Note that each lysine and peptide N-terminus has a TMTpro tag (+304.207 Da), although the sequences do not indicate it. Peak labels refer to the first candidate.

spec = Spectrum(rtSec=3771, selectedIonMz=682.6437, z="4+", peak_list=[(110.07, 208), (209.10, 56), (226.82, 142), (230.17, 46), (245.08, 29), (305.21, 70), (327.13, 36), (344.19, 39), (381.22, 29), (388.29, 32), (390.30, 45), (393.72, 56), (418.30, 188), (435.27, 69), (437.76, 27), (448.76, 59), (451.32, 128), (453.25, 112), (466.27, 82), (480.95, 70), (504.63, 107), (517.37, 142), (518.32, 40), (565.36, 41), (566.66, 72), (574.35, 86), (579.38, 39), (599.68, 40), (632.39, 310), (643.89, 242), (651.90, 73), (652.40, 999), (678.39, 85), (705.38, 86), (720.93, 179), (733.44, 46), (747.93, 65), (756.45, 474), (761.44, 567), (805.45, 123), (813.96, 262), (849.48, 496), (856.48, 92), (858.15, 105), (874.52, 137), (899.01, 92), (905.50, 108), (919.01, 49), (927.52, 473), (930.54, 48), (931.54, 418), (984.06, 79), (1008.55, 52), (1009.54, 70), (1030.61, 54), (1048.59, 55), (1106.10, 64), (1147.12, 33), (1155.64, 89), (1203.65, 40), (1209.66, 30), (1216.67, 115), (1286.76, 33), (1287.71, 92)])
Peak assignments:
ion	m/z
y9^2	652.40
b4	761.44
y13^2	849.48
y11^2	756.45
y15^2	927.52
b6	931.54
b3	632.39
y12^2	813.96
y9-NH3^2	643.89
imm. H	110.07
b1	418.30
y10^2	720.93
b2	517.37
b5	874.52
y12-NH3^2	805.45
b9	1216.67
internal-PAGAR	453.25
y11^3	504.63
b10	1287.71
y14^2	899.01
y19^2	1155.64
parent-NH3^4	678.39
y16^2	984.06
y13^3	566.66
tag ion	305.21
y10^3	480.95
y9^3	435.27
y11-NH3^2	747.93
y18^2	1106.10
internal-AH	209.10
y17^2	1048.59
b7	1030.61
y15-NH3^2	919.01
a4	733.44
a1	390.30
y14^3	599.68
y19-NH3^2	1147.12
y9-NH3	1286.76
internal-DE	245.08
Candidates, best first:
* IVDELGVADAHPAGARPFKR, secure, 99%
Precursor error: -0.7 ppm
Matched intensity: 81%
Source protein: 2-methylcitrate dehydratase (Bd2500, Q6MKA6)
Neutral mass: 2726.546 Da
Stretches of unproven order: P12-R20

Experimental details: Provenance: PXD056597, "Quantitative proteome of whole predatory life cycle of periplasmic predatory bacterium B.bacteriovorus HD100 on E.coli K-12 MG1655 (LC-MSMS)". Sample from Bdellovibrio bacteriovorus HD100. The proteins underwent trypsin digestion. For these measurements the instrument was Orbitrap Fusion Lumos.